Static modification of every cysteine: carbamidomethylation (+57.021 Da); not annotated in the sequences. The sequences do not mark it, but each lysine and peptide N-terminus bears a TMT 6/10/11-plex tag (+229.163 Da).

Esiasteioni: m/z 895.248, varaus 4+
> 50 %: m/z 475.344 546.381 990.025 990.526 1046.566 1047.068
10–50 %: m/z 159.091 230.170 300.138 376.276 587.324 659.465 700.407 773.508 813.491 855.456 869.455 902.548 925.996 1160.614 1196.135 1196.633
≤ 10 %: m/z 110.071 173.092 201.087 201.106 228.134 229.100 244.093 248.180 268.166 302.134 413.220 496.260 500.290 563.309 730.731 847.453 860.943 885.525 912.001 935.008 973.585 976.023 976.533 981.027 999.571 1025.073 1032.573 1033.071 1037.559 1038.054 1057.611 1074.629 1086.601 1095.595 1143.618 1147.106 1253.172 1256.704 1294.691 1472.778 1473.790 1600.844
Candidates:
#1 LEDILWSGLTDQHIQLPMAITAENLAVK - almost certain, 99%
Modifications: only the fixed ones
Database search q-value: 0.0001
Protein match: Acetyl-CoA acyltransferase 2 (ACAA2, A0ABI7Y556)
Neutral mass: 3576.963 Da
Fragment assignments: 376.28 [y1]; 475.34 [y2]; 546.38 [y3]; 659.47 [y4]; 773.51 [y5]; 902.55 [y6]; 973.59 [y7]; 1074.63 [y8]; 587.32 [b3]; 700.41 [b4]; 813.49 [b5]; 999.57 [b6]; 1086.60 [b7]; 1143.62 [b8]; 1256.70 [b9]; 1472.78 [b11]; 1600.84 [b12]; 869.46 [b13(2+)]; 926.00 [b14(2+)]; 990.03 [b15(2+)]; 1046.57 [b16(2+)]; 1160.61 [b18(2+)]; 1196.14 [b19(2+)]; 885.53 [y6-NH3]; 1057.61 [y8-NH3]; 860.94 [b13-NH3(2+)]; 981.03 [b15-H2O(2+)]; 1037.56 [b16-H2O(2+)]; 1038.05 [b16-NH3(2+)]; 1294.69 [b21-NH3(2+)]; 173.09 [internal TA]; 201.09 [internal AE]; 201.11 [internal PM-CO]; 228.13 [internal NL]; 229.10 [internal PM]; 244.09 [internal DQ]; 300.14 [internal PMA]; 302.13 [internal TAE]; 413.22 [internal LPMA]; 110.07 [Imm-H]; 159.09 [Imm-W]; 230.17 [whole tag]; 990.53 [b15(2+)+i]; 1047.07 [b16(2+)+i]; 1196.63 [b19(2+)+i]; 1473.79 [b11+i]

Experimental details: Derived from Felis catus. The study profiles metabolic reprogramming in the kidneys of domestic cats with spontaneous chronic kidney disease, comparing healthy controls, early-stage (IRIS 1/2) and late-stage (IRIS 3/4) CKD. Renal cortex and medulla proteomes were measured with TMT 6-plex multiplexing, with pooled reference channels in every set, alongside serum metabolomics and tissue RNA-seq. Sample conditions: material: kidney medulla. The digestion used trypsin. The instrument was Orbitrap Fusion Lumos.